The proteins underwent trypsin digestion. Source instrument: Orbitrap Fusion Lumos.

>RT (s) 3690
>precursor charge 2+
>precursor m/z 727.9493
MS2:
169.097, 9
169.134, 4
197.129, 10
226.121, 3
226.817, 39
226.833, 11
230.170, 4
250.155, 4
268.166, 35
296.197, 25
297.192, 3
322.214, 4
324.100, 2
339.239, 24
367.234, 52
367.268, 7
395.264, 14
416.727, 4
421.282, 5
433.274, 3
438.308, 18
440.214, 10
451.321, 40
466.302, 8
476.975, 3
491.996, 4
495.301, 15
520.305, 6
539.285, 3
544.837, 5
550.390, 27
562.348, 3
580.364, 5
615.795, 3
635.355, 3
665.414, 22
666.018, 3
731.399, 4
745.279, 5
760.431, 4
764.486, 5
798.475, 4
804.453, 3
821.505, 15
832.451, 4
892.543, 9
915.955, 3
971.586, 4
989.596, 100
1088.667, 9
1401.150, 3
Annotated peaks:
- y1 +K[TMTpro], 451.321
- y2 +V, 550.390
- y3 +D, 665.414
- y4 +V, 764.486
- y5 +G, 821.505
- y6 +A, 892.543
- y7 +P, 989.596
- y7++, 495.301
- y8 +V, 1088.667
- y8++, 544.837
- b2 +AP, 169.097
- b3 +V, 268.166
- b4 +V, 367.234
- b5 +V, 466.302
- y7-H2O, 971.586
- b3-H2O, 250.155
- a4, 339.239
- a5, 438.308
- internal PV-CO, 169.134
- internal PV, 197.129
- internal PAG, 226.121
- internal PVV, 296.197
- internal PVVV, 395.264
- internal PAGVD, 440.214
- internal PAGVDV, 539.285
Plausible peptides:
1) APVVVPAGVDVK[TMTpro] [confident, 99%]
Mods: a TMTpro tag on K12; Chemical formula: C61[13C]7H116N14[15N]2O18; Calculated monoisotopic mass: 1453.8829 Da; Share of listed intensity explained: 77%; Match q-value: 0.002